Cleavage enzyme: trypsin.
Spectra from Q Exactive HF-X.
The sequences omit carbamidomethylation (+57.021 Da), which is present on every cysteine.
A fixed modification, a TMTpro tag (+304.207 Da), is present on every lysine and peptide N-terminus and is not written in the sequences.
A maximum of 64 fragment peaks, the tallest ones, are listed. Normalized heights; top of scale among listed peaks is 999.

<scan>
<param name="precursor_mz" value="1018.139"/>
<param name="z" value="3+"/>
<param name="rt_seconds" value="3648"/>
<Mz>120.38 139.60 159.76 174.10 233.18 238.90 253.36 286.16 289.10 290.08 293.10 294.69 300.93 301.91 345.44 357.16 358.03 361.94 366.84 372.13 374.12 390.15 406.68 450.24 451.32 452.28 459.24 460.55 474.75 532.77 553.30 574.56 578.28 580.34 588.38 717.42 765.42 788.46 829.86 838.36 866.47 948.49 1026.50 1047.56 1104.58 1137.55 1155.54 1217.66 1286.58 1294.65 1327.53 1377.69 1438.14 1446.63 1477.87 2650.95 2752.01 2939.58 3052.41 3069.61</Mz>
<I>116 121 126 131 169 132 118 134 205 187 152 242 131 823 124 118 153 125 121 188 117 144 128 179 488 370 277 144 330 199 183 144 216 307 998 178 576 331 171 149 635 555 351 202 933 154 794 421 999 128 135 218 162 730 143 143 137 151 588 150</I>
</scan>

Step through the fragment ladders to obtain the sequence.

Precursor m/z 1018.139 at 3+ works out to 3051.395 Da neutral mass.

y ions read from the C-terminal end; the starting point is water plus a proton (19.018):
y1 451.32: +432.30 = K(+304.21)
y2 588.38: +137.06 = H
y3 717.42: +129.04 = E
y4 788.46: +71.04 = A
y5 948.49: +160.03 = C(+57.02)
y6 1047.56: +99.07 = V
y7 1104.58: +57.02 = G
y8 1217.66: +113.08 = L/I
y9 1377.69: +160.03 = C(+57.02)
End of the y ladder to MH+: 1674.71 = an unread stretch

Starting from a proton (1.007), the b series reads from the N-terminus:
b1 452.28: +451.27 = F with the terminal +304.21
b2 580.34: +128.06 = Q
b4 765.42: +185.08 = maybe A + N, or G + Q; order not shown
b5 866.47: +101.05 = T
b6 1026.50: +160.03 = C(+57.02)
b7 1155.54: +129.04 = E
b8 1286.58: +131.04 = M
b9 1446.63: +160.05 = C(+57.02)

b 1446.63 plus y 1377.69 differs from the neutral mass plus two protons by 229.09 = maybe D + N, or Q + T; order not shown

That gives FQ<185.08>TCEMC<229.09>CLGVCAEHK; these steps do not settle the rest. L is written for L/I.

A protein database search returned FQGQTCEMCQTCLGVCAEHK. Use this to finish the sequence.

- GQ: calculated 185.080, observed 185.08
- QT: calculated 229.106, observed 229.09
The peptide's calculated mass is 3051.399 Da.

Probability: 99%
Matched peaks: {"CQ internal": 289.10, "CE internal": 290.08, "y2^2": 294.69, "QTC-18 internal": 372.13, "QTC internal": 390.15, "y1": 451.32, "b1": 452.28, "y5^2": 474.75, "b2": 580.34, "y2": 588.38, "y3": 717.42, "b4": 765.42, "y4": 788.46, "b5": 866.47, "y5": 948.49, "b6": 1026.50, "y6": 1047.56, "y7": 1104.58, "b7": 1155.54, "y8": 1217.66, "b8": 1286.58, "y9": 1377.69, "b9": 1446.63, "p": 3052.41}